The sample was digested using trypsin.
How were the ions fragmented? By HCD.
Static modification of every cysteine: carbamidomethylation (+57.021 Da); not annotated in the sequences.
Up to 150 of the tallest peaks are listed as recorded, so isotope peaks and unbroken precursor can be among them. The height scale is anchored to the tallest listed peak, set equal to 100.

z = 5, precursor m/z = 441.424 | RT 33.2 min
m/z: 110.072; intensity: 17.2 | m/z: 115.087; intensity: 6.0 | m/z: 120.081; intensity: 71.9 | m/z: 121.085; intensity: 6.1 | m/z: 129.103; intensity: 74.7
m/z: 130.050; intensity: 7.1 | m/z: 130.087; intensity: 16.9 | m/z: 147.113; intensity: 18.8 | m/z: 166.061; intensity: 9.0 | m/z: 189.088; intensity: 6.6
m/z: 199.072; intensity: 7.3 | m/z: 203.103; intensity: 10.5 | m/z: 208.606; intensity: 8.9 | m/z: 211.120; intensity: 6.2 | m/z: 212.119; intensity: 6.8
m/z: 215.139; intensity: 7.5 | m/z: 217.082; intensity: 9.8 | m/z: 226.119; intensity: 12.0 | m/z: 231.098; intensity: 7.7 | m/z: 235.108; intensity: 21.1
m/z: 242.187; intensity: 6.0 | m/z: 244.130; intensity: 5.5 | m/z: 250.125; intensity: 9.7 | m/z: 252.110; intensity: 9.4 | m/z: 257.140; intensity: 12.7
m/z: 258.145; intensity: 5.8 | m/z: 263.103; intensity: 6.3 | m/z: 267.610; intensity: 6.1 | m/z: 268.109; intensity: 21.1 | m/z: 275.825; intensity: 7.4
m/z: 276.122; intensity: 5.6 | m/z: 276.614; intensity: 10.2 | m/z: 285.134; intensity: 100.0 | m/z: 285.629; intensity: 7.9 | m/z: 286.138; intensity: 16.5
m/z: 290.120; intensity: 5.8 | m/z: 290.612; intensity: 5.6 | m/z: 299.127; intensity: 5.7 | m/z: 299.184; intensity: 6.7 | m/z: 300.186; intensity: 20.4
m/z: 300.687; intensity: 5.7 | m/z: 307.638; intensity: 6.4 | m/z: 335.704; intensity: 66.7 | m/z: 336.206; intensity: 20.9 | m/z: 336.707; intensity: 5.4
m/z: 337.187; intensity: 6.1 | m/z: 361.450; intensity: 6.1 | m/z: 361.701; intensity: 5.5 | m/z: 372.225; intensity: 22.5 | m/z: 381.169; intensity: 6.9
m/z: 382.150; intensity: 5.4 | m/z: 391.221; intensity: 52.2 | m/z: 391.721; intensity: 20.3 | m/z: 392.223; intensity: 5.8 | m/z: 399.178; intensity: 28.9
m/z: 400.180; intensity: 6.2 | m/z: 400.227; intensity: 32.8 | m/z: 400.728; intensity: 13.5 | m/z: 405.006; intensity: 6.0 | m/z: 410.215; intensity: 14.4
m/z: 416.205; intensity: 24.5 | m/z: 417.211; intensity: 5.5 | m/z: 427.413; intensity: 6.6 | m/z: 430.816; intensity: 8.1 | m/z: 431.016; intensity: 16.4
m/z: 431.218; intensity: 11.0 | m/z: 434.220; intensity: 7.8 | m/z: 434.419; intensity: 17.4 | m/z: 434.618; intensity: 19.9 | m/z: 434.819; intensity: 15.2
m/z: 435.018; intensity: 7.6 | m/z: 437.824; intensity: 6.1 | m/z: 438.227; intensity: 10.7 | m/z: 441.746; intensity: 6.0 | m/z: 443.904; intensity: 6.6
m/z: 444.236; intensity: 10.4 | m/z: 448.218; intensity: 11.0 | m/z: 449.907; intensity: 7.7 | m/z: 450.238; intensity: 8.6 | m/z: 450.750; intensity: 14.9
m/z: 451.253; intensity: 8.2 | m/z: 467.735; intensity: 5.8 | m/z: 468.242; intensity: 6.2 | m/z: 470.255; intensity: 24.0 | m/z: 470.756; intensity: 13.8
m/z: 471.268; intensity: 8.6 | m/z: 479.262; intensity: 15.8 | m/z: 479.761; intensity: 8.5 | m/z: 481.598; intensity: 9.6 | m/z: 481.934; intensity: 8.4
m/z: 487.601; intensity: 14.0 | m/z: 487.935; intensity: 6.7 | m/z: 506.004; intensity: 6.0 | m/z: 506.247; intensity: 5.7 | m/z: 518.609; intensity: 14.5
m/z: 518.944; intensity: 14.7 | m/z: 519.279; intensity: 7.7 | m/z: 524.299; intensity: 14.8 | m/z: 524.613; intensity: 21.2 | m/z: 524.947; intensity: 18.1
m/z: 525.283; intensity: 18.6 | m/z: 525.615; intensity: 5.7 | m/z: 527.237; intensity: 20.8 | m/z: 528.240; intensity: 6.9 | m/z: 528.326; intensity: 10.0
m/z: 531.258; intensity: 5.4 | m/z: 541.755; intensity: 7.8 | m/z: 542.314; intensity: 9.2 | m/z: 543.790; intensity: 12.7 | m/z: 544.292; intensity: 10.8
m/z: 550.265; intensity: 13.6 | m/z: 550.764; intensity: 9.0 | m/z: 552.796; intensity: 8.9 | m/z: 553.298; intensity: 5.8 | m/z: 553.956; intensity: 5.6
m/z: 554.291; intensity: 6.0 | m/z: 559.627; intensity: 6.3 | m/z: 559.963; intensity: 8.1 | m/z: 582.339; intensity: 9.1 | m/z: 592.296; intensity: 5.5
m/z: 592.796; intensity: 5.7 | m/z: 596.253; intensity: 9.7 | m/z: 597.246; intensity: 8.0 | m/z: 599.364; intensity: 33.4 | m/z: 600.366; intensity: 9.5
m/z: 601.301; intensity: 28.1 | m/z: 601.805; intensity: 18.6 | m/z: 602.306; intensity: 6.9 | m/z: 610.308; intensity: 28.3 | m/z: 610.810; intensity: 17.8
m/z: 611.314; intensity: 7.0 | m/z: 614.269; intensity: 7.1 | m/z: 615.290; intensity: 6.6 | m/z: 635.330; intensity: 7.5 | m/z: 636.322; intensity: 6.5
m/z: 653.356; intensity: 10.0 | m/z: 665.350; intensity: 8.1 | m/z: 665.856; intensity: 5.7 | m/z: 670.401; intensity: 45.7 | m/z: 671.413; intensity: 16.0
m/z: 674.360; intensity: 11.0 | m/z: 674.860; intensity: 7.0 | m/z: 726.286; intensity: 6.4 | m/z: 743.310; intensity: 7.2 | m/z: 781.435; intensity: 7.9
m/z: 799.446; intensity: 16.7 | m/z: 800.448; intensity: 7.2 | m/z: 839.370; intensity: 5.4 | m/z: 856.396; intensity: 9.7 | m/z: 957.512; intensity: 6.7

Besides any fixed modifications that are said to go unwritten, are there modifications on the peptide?
No, none to report.

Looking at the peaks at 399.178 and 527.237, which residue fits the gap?
The spacing of 128.059 matches glutamine (Q), whose residue mass is 128.059.

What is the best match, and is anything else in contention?
FHNQSELKDFGTEAARPQK
Match probability: 99%

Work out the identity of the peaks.
285.134: b2; 129.103: y1-H2O; 120.081: Imm-F; 335.704: y6++; 391.221: y7-H2O++; 670.401: y6; 599.364: y5; 400.227: y7++; 399.178: b3; 610.308: y11++; 601.301: y11-H2O++; 416.205: b10+++; 470.255: y9-H2O++; 372.225: y3; 235.108: int. DF-CO; 336.206: y6++ iso1; 527.237: b4; 300.186: y5++; 391.721: y7-H2O++ iso1; 147.113: y1; 601.805: y11-H2O++ iso1; 610.810: y11++ iso1; 110.072: Imm-H; 130.087: y1-NH3; 799.446: y7; 286.138: b2 iso1; 479.262: y9++; 450.750: y8++; 487.601: y13+++; 470.756: y9-H2O++ iso1; 550.265: b9++; 400.728: y7++ iso1; 543.790: y10-H2O++; 257.140: a2; 226.119: int. PQ; 448.218: int. KDFG; 674.360: y12++; 544.292: y10-H2O++ iso1; 203.103: int. TE-CO; 528.326: y4; 217.082: int. SE; 596.253: b5-H2O; 856.396: b7; 600.366: y5 iso1; 252.110: int. HN; 582.339: y5-NH3; 550.764: b9++ iso1; 552.796: y10++; 450.238: y12+++ iso1; 479.761: y9++ iso1; 451.253: y8++ iso1; 665.350: y12-H2O++; 559.963: y15+++ iso1; 597.246: b5-NH3; 781.435: y7-H2O; 541.755: b9-NH3++; 231.098: int. TE; 449.907: y12+++; 199.072: int. SE-H2O; 800.448: y7 iso1; 743.310: b6; 614.269: b5; 674.860: y12++ iso1; 611.314: y11++ iso2; 602.306: y11-H2O++ iso2; 528.240: b4 iso1; 381.169: b3-H2O; 487.935: y13+++ iso1; 957.512: y9; 299.184: int. AAR; 189.088: int. SE-CO; 615.290: b10-NH3++; 726.286: b6-NH3; 307.638: b5++; 559.627: y15+++; 263.103: int. DF; 400.180: b3 iso1; 121.085: Imm-F iso1; 437.824: precursor-H2O^5; 242.187: int. LK; 392.223: y7-H2O++ iso2; 553.298: y10++ iso1; 665.856: y12-H2O++ iso1; 299.127: b5-NH3++; 300.687: y5++ iso1; 244.130: int. KD; 382.150: b3-NH3; 839.370: b7-NH3; 336.707: y6++ iso2

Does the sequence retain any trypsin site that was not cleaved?
1, C-terminal to K8.